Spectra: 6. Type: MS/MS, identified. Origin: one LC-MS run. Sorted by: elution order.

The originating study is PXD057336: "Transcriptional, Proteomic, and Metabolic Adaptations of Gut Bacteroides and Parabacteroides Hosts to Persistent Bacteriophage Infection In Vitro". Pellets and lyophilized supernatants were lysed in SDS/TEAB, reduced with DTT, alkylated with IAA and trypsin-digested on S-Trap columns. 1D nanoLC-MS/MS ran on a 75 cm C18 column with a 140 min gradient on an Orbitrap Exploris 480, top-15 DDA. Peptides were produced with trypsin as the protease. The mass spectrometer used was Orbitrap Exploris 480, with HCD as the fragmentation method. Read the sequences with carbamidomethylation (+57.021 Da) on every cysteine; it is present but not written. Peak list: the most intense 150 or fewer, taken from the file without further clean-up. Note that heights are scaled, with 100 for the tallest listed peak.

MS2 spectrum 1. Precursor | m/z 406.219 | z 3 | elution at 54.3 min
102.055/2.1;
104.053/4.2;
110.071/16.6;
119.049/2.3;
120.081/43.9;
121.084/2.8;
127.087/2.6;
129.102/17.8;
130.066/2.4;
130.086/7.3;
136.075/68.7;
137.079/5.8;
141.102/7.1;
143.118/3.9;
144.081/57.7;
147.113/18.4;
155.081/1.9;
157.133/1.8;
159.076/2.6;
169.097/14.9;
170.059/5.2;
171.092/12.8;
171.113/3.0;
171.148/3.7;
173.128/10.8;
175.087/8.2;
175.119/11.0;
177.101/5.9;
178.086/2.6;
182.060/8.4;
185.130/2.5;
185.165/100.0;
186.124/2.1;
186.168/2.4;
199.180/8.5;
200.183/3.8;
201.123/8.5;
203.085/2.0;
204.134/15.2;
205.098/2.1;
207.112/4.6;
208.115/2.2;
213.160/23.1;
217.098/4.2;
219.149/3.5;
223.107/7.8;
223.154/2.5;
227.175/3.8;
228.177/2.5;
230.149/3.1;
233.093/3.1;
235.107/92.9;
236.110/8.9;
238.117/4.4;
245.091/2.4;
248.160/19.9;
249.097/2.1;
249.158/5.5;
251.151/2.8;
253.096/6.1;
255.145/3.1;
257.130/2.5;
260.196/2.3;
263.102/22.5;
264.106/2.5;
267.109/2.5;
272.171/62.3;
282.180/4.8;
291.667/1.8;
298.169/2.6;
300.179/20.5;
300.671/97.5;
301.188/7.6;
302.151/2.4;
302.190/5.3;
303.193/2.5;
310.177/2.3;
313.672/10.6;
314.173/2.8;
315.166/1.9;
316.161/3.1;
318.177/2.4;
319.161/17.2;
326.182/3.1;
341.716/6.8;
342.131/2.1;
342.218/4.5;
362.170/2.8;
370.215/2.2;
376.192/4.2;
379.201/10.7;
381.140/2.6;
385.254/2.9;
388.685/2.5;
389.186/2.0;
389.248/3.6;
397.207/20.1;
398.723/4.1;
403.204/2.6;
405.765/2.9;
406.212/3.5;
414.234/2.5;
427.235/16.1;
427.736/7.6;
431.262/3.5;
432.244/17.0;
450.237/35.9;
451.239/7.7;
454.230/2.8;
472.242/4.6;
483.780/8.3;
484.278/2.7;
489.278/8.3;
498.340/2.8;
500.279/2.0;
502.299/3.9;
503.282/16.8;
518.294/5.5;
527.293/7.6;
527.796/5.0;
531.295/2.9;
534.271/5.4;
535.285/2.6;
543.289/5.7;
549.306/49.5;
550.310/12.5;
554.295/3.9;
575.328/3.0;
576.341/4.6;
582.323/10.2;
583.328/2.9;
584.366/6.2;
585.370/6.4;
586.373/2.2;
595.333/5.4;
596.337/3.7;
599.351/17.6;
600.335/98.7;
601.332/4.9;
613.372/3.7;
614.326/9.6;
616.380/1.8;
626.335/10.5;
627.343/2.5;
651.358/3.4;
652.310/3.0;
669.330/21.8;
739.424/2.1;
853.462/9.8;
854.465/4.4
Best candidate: YSLGGIHLNSR
Chance of being right: 90%
Close rivals: none
Formula: C53H85N17O16 | Monoisotopic mass: 1215.6360 Da | Intensity explained: 14% | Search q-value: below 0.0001
Fragment ions:
175.119,y1
376.192,y3
489.278,y4
626.335,y5
313.672,y5²⁺
739.424,y6
370.215,y6²⁺
398.723,y7²⁺
853.462,y8
427.235,y8²⁺
483.780,y9²⁺
527.293,y10²⁺
233.093,b2-H2O
223.107,a2
110.071,immonium H
136.075,immonium Y
137.079,immonium Y 13C
314.173,y5²⁺ 13C
427.736,y8²⁺ 13C
484.278,y9²⁺ 13C
527.796,y10²⁺ 13C
627.343,y5 13C
854.465,y8 13C

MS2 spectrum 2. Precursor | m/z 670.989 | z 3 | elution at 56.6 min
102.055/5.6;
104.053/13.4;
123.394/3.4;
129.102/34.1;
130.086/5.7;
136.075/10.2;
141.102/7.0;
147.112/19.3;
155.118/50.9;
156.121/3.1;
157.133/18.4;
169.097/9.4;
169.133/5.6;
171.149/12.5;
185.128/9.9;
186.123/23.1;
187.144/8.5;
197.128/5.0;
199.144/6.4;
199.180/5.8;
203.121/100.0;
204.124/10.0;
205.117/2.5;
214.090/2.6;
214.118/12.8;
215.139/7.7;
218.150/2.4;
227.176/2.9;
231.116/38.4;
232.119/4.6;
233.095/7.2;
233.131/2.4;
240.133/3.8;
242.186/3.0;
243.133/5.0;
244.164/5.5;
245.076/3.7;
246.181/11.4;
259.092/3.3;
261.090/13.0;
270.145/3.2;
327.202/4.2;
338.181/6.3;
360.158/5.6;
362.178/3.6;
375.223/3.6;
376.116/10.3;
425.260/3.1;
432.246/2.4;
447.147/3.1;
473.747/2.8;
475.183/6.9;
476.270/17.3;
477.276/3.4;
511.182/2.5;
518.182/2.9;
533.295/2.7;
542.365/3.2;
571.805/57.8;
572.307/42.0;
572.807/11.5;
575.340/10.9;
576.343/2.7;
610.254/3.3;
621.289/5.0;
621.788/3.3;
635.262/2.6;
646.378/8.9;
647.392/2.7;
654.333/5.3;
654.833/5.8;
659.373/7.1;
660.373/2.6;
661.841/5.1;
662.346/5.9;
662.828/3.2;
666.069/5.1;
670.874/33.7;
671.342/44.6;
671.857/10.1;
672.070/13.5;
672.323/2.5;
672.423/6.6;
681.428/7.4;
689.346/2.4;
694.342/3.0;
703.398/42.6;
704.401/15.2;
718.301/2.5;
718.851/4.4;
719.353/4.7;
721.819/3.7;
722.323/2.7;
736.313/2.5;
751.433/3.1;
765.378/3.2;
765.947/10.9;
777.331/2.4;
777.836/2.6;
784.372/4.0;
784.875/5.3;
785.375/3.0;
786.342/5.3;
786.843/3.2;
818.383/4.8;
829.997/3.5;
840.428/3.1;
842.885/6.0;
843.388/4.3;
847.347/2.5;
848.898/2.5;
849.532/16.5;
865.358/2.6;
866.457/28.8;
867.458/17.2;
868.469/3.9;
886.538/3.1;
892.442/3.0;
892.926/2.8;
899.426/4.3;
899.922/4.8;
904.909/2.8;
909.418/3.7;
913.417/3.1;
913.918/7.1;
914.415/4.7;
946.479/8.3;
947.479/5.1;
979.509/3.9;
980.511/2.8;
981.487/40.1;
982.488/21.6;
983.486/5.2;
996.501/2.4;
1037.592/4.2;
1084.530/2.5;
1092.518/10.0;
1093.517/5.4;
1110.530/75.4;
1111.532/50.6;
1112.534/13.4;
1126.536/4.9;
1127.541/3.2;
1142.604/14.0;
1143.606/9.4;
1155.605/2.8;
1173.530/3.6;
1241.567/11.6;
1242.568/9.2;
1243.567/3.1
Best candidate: NVILEDNEEDGHLTGEVK
Chance of being right: 85%
Close rivals: none
Formula: C84H135N23O34 | Monoisotopic mass: 2009.9542 Da | Intensity explained: 12% | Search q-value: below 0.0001
Fragment ions:
147.112,y1
246.181,y2
375.223,y3
432.246,y4
533.295,y5
646.378,y6
1084.530,y10
721.819,y13²⁺
786.342,y14²⁺
842.885,y15²⁺
899.426,y16²⁺
214.118,b2
327.202,b3
129.102,y1-H2O
130.086,y1-NH3
777.331,y14-H2O²⁺
777.836,y14-NH3²⁺
186.123,a2
102.055,immonium E
722.323,y13²⁺ 13C
786.843,y14²⁺ 13C
843.388,y15²⁺ 13C
899.922,y16²⁺ 13C
Looks chimeric with: VMEDYGAVTEVK (2+), giving b2 231.116, b3 360.158, b4 475.183, y4 476.270, y5 575.340, y7 703.398, y8 866.457, y9 981.487, y10 1110.530, y11 1241.567

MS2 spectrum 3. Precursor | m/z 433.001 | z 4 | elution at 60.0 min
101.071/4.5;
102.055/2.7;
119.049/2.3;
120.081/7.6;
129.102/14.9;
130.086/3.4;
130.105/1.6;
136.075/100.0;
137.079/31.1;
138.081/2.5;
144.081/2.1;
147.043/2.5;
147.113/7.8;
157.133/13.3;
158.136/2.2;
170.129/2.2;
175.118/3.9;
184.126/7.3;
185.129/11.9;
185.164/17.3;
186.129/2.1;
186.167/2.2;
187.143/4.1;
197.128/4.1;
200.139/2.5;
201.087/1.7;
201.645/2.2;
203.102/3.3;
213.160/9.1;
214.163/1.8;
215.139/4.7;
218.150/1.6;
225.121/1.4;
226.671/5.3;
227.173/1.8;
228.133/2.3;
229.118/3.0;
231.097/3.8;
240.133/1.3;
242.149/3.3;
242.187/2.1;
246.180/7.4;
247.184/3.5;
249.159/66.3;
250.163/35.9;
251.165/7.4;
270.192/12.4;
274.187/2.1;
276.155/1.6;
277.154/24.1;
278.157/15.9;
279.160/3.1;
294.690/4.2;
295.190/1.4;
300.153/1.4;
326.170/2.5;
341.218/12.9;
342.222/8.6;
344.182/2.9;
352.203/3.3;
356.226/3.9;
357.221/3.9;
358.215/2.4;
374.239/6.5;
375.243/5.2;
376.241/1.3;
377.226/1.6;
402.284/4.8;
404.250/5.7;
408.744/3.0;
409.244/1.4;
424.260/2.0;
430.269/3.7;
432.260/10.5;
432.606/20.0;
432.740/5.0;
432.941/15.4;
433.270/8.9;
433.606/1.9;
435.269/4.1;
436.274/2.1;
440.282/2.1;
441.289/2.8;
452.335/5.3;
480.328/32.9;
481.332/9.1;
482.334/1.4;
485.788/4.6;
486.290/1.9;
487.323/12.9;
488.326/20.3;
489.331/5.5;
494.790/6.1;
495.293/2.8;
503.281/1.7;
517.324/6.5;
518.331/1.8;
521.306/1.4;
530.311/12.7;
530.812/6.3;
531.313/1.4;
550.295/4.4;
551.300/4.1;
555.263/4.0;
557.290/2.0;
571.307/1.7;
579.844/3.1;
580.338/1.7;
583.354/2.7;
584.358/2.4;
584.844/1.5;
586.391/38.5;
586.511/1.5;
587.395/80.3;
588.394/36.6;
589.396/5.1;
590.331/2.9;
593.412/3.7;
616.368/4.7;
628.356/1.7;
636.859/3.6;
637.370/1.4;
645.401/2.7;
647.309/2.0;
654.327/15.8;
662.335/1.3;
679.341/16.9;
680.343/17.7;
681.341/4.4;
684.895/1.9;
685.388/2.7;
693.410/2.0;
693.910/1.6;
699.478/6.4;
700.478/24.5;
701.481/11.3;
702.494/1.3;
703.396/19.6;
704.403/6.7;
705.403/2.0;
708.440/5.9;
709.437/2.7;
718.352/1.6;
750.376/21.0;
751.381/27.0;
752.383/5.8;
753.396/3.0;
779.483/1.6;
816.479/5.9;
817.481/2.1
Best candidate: ITEINVAETLKDVRK
Chance of being right: 90%
Close rivals: none
Formula: C75H133N21O25 | Monoisotopic mass: 1727.9781 Da | Intensity explained: 10% | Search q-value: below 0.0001
Fragment ions:
147.113,y1
402.284,y3
201.645,y3²⁺
645.401,y5
430.269,y7²⁺
494.790,y8²⁺
530.311,y9²⁺
579.844,y10²⁺
636.859,y11²⁺
693.410,y12²⁺
215.139,b2
344.182,b3
571.307,b5
129.102,y1-H2O
130.086,y1-NH3
485.788,y8-H2O²⁺
521.306,y9-H2O²⁺
628.356,y11-NH3²⁺
684.895,y12-NH3²⁺
197.128,b2-H2O
326.170,b3-H2O
187.143,a2
102.055,immonium E
130.105,y1-H2O 13C
486.290,y8-H2O²⁺ 13C
495.293,y8²⁺ 13C
530.812,y9²⁺ 13C
531.313,y9²⁺ 13C2
693.910,y12²⁺ 13C
Looks chimeric with: RLPILDAIKEK (3+), giving b2 270.192, y2 276.155, y3 404.250, b4 480.328, b5 593.412, y6 703.396, b6 708.440, y7 816.479

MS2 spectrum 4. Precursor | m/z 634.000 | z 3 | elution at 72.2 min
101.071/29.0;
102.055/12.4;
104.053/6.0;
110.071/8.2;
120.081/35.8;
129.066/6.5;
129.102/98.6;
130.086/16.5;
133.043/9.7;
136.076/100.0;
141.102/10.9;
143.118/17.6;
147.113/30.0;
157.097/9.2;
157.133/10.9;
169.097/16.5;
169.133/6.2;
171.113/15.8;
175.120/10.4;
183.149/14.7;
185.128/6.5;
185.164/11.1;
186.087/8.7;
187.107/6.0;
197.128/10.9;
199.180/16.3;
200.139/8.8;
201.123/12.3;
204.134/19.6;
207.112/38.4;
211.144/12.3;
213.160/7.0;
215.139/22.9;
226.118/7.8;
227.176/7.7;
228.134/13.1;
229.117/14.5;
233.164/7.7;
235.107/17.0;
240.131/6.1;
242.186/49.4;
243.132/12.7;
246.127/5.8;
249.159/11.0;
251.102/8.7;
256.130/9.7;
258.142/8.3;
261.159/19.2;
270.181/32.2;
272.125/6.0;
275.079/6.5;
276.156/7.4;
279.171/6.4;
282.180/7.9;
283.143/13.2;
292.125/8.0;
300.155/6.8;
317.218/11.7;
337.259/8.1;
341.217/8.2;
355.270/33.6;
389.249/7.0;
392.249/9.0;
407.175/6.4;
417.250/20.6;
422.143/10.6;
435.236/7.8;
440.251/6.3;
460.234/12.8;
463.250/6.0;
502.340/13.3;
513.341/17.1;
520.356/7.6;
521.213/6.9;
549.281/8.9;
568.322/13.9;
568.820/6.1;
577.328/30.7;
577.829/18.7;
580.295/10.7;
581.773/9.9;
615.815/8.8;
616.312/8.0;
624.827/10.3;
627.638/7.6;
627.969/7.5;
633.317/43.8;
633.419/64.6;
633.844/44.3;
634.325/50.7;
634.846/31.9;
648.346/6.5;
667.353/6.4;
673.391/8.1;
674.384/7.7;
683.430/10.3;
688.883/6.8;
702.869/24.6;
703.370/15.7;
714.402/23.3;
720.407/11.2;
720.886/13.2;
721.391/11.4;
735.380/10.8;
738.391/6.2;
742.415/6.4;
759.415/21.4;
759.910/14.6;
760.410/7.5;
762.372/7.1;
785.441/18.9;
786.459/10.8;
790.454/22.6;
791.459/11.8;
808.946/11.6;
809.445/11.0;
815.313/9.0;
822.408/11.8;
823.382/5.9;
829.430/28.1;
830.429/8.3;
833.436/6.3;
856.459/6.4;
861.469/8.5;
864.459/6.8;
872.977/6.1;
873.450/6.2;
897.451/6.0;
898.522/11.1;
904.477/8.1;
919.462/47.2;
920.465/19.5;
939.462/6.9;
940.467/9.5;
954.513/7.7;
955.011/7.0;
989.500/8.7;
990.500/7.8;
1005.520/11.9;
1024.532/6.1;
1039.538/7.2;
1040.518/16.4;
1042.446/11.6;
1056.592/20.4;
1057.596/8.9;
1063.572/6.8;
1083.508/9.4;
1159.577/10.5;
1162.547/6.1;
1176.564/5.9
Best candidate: GLVVNAGIEQPSSVNPYR
Chance of being right: 90%
Close rivals: none
Formula: C83H134N24O27 | Monoisotopic mass: 1898.9850 Da | Intensity explained: 19% | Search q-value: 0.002
Fragment ions:
175.120,y1
435.236,y3
549.281,y4
648.346,y5
735.380,y6
822.408,y7
919.462,y8
460.234,y8²⁺
1176.564,y10
171.113,b2
270.181,b3
143.118,a2
242.186,a3
272.125,PSS internal
300.155,GIE internal
101.071,immonium Q
102.055,immonium E
136.076,immonium Y
920.465,y8 13C
Looks chimeric with: LPGTLAPELVEK (2+), giving y1 147.113, b2 211.144, y2 276.156, y6 714.402, y7 785.441, y8 898.522, y10 1056.592

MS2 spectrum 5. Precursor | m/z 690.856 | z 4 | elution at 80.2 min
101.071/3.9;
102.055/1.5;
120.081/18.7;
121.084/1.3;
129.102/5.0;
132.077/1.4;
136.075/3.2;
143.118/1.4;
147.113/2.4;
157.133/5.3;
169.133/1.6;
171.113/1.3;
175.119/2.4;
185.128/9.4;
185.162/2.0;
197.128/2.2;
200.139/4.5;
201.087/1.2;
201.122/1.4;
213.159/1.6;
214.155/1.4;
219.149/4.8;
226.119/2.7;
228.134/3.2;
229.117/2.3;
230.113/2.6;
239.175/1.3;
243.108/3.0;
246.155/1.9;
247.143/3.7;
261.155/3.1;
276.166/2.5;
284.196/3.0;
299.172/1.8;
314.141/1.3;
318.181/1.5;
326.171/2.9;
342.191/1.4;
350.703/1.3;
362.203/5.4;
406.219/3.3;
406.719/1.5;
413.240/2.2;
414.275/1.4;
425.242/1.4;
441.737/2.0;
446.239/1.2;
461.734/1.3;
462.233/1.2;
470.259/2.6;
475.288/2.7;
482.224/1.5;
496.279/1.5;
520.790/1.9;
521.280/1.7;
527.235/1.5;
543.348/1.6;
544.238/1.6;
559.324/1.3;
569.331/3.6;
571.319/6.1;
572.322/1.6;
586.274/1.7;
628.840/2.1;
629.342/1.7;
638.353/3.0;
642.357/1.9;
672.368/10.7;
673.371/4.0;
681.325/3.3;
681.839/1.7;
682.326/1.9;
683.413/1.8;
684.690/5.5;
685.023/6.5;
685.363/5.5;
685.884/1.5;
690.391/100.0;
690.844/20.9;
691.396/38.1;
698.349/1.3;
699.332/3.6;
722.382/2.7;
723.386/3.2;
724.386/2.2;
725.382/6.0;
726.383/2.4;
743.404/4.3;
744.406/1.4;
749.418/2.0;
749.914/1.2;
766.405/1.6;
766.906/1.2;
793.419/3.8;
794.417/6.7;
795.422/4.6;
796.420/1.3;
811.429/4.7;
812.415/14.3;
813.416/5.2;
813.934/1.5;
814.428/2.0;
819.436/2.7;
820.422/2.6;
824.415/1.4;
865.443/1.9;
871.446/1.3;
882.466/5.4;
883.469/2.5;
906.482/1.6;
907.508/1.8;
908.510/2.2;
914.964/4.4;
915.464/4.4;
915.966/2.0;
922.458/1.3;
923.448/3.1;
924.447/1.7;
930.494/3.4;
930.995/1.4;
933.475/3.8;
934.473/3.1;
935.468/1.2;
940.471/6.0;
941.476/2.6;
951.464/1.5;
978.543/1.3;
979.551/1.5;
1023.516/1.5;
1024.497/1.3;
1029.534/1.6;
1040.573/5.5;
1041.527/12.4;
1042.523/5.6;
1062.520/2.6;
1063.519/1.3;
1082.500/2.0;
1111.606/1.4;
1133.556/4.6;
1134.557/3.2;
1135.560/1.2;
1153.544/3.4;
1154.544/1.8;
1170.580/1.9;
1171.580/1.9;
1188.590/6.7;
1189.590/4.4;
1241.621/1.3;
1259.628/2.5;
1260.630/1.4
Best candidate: QQELAEPQTAEPVEVAPTVTAPVEAR
Chance of being right: 90%
Close rivals: none
Formula: C119H194N32O43 | Monoisotopic mass: 2759.3978 Da | Intensity explained: 7% | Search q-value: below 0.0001
Fragment ions:
175.119,y1
246.155,y2
571.319,y5
642.357,y6
743.404,y7
1040.573,y10
520.790,y10²⁺
1111.606,y11
699.332,b6
482.224,b4-NH3
681.325,b6-H2O
101.071,a1
102.055,immonium E
572.322,y5 13C
682.326,b6-H2O 13C
744.406,y7 13C
Looks chimeric with: LAVEGVNQAFTQSSYLTNK (3+), giving y1 147.113, b2 185.128, y2 261.155, b3 284.196, y3 362.203, b4 413.240, b5 470.259, y4 475.288, b6 569.331, y5 638.353, y6 725.382, b8 811.429, y7 812.415, b9 882.466, y8 940.471, b10 1029.534, y10 1188.590, y11 1259.628

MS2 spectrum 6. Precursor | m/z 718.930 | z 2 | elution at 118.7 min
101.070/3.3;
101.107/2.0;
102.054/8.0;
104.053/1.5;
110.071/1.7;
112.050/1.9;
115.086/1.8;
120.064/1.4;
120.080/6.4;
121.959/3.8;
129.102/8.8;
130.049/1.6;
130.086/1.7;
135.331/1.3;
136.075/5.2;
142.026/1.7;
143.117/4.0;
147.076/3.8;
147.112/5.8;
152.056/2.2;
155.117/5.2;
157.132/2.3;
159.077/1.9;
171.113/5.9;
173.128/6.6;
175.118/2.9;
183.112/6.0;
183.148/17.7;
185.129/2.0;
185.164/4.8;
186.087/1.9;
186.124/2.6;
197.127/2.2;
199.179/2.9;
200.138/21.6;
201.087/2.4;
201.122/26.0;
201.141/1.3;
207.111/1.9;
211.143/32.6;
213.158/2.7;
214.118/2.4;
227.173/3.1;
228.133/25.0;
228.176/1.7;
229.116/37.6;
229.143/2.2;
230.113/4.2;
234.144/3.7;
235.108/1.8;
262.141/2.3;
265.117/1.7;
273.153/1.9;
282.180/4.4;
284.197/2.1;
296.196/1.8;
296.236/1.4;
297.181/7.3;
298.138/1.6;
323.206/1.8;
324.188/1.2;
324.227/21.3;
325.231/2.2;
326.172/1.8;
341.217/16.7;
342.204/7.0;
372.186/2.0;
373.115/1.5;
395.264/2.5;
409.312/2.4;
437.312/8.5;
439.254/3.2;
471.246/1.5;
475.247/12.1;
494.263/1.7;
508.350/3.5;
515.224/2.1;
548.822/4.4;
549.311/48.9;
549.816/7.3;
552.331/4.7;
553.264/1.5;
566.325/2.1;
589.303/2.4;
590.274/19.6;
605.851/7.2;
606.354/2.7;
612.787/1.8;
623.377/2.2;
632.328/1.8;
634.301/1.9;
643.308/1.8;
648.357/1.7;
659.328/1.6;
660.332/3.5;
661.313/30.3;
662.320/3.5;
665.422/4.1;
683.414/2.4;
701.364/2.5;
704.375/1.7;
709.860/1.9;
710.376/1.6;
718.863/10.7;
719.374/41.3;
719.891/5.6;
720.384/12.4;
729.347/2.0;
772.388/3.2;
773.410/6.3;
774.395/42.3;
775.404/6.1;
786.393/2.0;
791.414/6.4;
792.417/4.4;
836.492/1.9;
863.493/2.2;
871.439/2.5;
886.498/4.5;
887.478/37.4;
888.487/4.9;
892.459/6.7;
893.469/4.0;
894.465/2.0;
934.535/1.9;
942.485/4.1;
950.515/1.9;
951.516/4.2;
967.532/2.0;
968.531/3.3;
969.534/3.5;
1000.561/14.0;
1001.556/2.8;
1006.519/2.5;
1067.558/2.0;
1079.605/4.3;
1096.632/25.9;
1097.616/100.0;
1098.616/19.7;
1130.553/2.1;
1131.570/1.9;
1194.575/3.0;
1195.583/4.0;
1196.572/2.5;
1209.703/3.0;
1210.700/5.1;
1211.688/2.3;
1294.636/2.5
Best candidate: NLLPLIIANGGVDK
Chance of being right: 99%
Close rivals: none
Formula: C65H113N17O19 | Monoisotopic mass: 1435.8399 Da | Intensity explained: 15% | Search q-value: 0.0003
Fragment ions:
147.112,y1
262.141,y2
475.247,y5
589.303,y6
660.332,y7
773.410,y8
886.498,y9
1096.632,y11
548.822,y11²⁺
1209.703,y12
228.133,b2
341.217,b3
129.102,y1-H2O
130.086,y1-NH3
643.308,y7-NH3
1079.605,y11-NH3
323.206,b3-H2O
324.188,b3-NH3
200.138,a2
101.107,immonium K
201.141,a2 13C